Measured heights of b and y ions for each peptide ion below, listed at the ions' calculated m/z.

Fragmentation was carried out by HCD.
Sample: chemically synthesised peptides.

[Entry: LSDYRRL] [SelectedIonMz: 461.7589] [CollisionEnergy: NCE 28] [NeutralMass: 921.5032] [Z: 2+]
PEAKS
> 405.22 100 = y6^2+
> 304.19 48 = y4^2+
> 396.21 18 = b6^2+
> 361.70 5 = y5^2+
> 132.10 3 = y1
> 201.12 3 = b2
> 722.39 2 = y5
> 809.43 2 = y6
> 288.20 1 = y2

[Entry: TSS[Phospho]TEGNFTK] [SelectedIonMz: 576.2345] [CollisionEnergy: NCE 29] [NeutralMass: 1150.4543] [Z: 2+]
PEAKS
> 566.29 100 = y5
> 695.34 89 = y6
> 796.38 67 = y7
> 189.09 63 = b2
> 963.38 51 = y8
> 147.11 36 = y1
> 248.16 26 = y2
> 395.23 17 = y3
> 1050.41 9 = y9
> 356.09 7 = b3
> 398.70 4 = y7^2+
> 348.17 3 = y6^2+
> 525.71 3 = y9^2+

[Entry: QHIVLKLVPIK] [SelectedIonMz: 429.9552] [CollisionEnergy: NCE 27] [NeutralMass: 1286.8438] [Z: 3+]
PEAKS
> 357.25 100 = y3
> 147.11 60 = y1
> 569.40 48 = y5
> 456.32 40 = y4
> 511.87 21 = y9^2+
> 697.50 18 = y6
> 455.33 17 = y8^2+
> 349.25 11 = y6^2+
> 379.21 10 = b3
> 580.40 10 = y10^2+
> 591.36 10 = b5
> 260.20 9 = y2
> 405.79 9 = y7^2+
> 810.58 9 = y7
> 266.12 8 = b2
> 478.28 8 = b4
> 909.65 5 = y8
> 466.31 4 = b8^2+
> 571.38 2 = b10^2+
> 179.13 1 = y3^2+

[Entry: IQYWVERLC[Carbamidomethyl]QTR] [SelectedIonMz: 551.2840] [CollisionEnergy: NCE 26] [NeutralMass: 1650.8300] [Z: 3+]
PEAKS
> 705.85 100 = y10^2+
> 769.88 22 = y11^2+
> 624.32 19 = y9^2+
> 242.15 15 = b2
> 624.81 11 = b9^2+
> 531.28 6 = y8^2+
> 481.75 3 = y7^2+
> 405.21 2 = b3
> 417.22 1 = y6^2+